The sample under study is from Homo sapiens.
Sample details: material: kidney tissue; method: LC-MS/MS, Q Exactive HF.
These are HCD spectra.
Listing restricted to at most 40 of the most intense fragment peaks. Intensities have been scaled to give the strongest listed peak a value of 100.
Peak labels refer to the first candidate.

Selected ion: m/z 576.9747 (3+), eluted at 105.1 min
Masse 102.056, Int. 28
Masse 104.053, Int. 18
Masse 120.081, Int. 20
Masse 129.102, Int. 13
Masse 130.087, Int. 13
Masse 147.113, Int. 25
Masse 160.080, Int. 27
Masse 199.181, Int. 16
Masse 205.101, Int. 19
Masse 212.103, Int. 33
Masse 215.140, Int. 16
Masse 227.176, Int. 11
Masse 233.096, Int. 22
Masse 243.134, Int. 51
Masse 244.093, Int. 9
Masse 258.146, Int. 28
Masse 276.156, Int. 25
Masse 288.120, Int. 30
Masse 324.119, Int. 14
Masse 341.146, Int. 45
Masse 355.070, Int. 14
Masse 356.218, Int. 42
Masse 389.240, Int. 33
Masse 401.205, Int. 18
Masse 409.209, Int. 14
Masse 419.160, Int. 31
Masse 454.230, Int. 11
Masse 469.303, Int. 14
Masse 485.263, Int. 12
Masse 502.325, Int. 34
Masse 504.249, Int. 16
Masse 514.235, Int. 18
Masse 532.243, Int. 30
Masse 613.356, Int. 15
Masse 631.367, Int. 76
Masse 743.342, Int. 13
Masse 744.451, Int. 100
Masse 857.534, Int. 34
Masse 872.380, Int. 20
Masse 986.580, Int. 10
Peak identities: 147.113 y1 +K, 276.156 y2 +E, 389.240 y3 +L, 502.325 y4 +L, 631.367 y5 +E, 744.451 y6 +I, 857.534 y7 +L, 986.580 y8 +E, 233.096 b2 +MT, 419.160 b4 +AD, 532.243 b5 +L, 743.342 b7 +PN, 872.380 b8 +E, 129.102 y1-H2O, 130.087 y1-NH3, 258.146 y2-H2O, 613.356 y5-H2O, 514.235 b5-H2O, 205.101 a2, 504.249 a5, 199.181 int(LI-CO), 212.103 int(PN), 215.140 int(EL-CO), 227.176 int(LI), 243.134 int(EL), 244.093 int(NE), 288.120 int(TAD), 341.146 int(PNE), 356.218 int(ELI), 401.205 int(TADL), 454.230 int(LPNE), 469.303 int(LIEL), 485.263 int(ELIE), 102.056 imm(E), 104.053 imm(M)
Candidate peptides: {"MTADLPNELIELLEK": 0.99}
Modifications: none; Monoisotopic mass: 1727.9015 Da; Error: +0.4 ppm; Observed mass: 1727.902 Da; Stretches of unproven order: M1-T2, A3-D4, P6-N7